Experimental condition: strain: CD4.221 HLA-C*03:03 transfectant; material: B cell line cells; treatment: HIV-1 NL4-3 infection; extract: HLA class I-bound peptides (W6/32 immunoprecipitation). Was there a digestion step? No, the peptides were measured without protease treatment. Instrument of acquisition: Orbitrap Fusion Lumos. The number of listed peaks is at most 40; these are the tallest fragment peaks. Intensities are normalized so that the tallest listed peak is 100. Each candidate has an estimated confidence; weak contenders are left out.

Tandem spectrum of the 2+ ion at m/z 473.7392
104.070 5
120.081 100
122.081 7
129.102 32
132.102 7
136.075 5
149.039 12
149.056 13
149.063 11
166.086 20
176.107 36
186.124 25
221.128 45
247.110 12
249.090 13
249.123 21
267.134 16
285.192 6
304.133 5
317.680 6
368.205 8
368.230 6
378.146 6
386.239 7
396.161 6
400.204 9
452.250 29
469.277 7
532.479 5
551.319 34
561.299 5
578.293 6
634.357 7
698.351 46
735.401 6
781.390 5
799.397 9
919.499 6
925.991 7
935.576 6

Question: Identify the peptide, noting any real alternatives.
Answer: FTM(ox)VGKTF
Confidence: 99%

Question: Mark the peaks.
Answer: 120.081 (Imm-F), 166.086 (y1), 186.124 (int GK), 221.128 (a2), 247.110 (int M(ox)V), 249.090 (int TM(ox)), 249.123 (b2), 267.134 (y2), 285.192 (int VGK), 304.133 (int M(ox)VG), 368.205 (y7-CH4SO²⁺), 378.146 (b3-H2O), 386.239 (int VGKT), 396.161 (b3), 400.204 (y7²⁺), 452.250 (y4), 551.319 (y5), 634.357 (y6-CH4SO), 698.351 (y6), 735.401 (y7-CH4SO), 781.390 (b7), 799.397 (y7)

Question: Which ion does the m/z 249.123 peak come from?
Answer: The identity of the m/z 249.123 peak is b2: the first 2 residues (FT), charge 1+.

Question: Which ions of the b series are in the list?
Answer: b2, b3 and b7.

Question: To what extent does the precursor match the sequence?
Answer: The computed m/z is 473.7388; the error is therefore +0.9 ppm.

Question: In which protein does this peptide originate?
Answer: Lanosterol 14-alpha demethylase (CYP51A1, Q16850), residues 104 to 111.